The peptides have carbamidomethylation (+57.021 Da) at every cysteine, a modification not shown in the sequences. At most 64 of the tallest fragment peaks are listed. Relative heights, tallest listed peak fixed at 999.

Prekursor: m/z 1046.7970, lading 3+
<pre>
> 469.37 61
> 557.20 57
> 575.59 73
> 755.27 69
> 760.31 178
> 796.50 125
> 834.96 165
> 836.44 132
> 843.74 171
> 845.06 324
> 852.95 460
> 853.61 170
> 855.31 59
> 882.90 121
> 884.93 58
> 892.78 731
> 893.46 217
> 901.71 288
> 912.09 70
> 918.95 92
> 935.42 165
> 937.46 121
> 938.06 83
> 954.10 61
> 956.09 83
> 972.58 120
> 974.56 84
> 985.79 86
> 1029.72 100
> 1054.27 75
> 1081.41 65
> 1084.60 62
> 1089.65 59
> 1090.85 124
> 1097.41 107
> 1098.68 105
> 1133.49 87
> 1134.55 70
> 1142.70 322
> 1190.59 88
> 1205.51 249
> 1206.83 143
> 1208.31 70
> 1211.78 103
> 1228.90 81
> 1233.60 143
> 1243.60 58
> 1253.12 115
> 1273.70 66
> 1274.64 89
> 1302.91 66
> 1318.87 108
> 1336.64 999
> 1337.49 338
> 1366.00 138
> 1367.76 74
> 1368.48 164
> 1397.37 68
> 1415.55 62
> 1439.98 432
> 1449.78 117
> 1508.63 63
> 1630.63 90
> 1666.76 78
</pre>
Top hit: M(+15.99)GSLGLGQTLDS(+79.97)M(+15.99)GQTLPAANQFGDQFEL
Estimated confidence: 55%
Not ruled out: M(+15.99)GSLGLGQTLDSM(+15.99)GQT(+79.97)LPAANQFGDQFEL, probability 35%
Peak identities for the leading candidate:
* 855.31 = y7
* 1097.41 = y9
* 1336.64 = y12
* 1449.78 = y13
* 760.31 = b8
* 974.56 = b10
* 1089.65 = b11
* 845.06 = b16^2
* 985.79 = b19^2
* 1142.70 = b22^2
* 1366.00 = b26^2
* 1439.98 = b27^2
* 1273.70 = y23-H2O^2
* 557.20 = b6-H2O
* 796.50 = b16-H3PO4^2
* 836.44 = b16-H2O^2
* 852.95 = b17-H3PO4^2
* 892.78 = b17-H2O^2
* 972.58 = b20-H3PO4^2
* 1029.72 = b21-H3PO4^2
* 1133.49 = b22-H2O^2
* 1253.12 = b25-H3PO4^2
* 901.71 = b18-H3PO4^2 or b17^2
* 1337.49 = y12 M+1

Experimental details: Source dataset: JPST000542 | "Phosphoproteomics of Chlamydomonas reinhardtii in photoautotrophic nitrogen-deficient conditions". Sample details: organism: Chlamydomonas reinhardtii; material: cells; genotype: tar1-1 mutant; medium: photoautotrophic, nitrogen-deficient, air with 5% CO2. The proteins had been digested by trypsin. Instrument for these spectra: LTQ Orbitrap. Fragment tolerance: 0.5 m/z.